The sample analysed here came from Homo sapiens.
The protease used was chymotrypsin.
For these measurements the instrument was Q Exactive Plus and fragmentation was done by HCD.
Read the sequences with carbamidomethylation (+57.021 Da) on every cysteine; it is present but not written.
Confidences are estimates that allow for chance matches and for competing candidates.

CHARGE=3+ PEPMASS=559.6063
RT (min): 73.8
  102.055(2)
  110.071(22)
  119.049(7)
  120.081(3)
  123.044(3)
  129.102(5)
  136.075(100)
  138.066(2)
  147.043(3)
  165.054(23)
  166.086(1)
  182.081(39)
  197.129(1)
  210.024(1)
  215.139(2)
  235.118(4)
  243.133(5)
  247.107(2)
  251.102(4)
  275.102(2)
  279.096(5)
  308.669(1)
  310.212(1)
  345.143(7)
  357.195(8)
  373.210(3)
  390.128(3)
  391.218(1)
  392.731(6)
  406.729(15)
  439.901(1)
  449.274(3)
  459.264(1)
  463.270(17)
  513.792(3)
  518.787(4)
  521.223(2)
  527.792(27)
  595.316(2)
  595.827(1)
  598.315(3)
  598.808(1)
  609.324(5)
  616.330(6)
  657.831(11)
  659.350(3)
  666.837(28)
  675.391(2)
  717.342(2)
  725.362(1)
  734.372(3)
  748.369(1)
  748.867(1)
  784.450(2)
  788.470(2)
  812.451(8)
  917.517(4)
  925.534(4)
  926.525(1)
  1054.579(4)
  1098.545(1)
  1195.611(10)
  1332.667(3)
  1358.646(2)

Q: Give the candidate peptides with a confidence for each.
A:
1. HPRGPAPVLEYDYY (confidence 0.99)

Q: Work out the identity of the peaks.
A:
y1 182.081
y2 345.143
b2 235.118
b3 391.218
b6 616.330
b6 2+ 308.669
b7 2+ 357.195
b8 812.451
b8 2+ 406.729
b9 925.534
b9 2+ 463.270
b10 1054.579
b10 2+ 527.792
b11 2+ 609.324
b12 1332.667
b12 2+ 666.837
b13 2+ 748.369
b3-H2O 373.210
b6-H2O 598.315
b10-H2O 2+ 518.787
b12-H2O 2+ 657.831
internal PV 197.129
internal LE-CO 215.139
internal LE 243.133
internal YD-CO 251.102
internal YD 279.096
internal PVL 310.212
internal LEYD 521.223
internal PVLEYD 717.342
Imm-E 102.055
Imm-H 110.071
Imm-Y 136.075
b13 2+ 13C 748.867

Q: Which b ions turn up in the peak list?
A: b2, b3, b6, b7, b8, b9, b10, b11, b12 and b13.

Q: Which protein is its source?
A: Sarcosine dehydrogenase, mitochondrial (SARDH, Q9UL12), residues 512 to 525.

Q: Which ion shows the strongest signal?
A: The peak at m/z 136.075 belongs to Imm-Y, i.e. the immonium ion of tyrosine.

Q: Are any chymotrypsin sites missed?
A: After L9, Y11 and Y13; 3 in total.